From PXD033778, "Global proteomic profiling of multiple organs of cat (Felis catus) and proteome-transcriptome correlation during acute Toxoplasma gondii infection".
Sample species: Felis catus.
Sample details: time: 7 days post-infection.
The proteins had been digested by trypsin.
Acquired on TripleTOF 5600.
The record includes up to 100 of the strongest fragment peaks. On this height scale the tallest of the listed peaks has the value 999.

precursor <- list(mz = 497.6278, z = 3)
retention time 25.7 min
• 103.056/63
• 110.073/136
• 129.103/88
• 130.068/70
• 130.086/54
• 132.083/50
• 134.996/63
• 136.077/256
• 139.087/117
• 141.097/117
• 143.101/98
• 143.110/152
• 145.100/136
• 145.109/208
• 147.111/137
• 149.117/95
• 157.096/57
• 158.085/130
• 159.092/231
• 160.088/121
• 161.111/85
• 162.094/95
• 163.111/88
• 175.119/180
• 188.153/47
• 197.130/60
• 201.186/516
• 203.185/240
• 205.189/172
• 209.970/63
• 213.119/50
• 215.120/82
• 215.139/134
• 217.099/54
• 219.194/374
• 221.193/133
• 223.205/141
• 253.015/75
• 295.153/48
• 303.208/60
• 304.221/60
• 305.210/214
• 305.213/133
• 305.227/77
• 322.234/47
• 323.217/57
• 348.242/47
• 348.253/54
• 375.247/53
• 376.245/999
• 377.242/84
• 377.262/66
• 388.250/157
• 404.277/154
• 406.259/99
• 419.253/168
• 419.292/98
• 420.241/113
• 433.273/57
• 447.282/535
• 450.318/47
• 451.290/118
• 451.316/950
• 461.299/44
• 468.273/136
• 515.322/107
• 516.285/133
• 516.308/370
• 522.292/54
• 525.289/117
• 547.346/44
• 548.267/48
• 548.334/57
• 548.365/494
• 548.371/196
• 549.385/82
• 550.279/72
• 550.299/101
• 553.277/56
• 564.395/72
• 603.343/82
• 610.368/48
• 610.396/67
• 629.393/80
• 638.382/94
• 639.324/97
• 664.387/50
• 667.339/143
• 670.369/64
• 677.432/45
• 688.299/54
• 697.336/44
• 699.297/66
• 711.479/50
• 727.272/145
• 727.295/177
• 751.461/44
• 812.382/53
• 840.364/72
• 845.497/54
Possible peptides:
  [+304.2054]-TM[+15.9949]NIFLK[+304.2054] 90%
Modified residues: an iTRAQ 8-plex tag on the N-terminus, oxidation on M2 and an iTRAQ 8-plex tag on K7
Formula: C54[13C]14H115N15[15N]2O17S
Monoisotopic mass: 1489.8788 Da
Precursor mass error: -11.5 ppm
Bond coverage: 5 of 6
From protein: Complement C3 (C3, A0ABI8ASK7)
Measured neutral mass: 1489.862 Da
Fragment matches:
305.210 → whole tag
406.259 → b1
451.316 → y1
564.395 → y2
667.339 → b3
711.479 → y3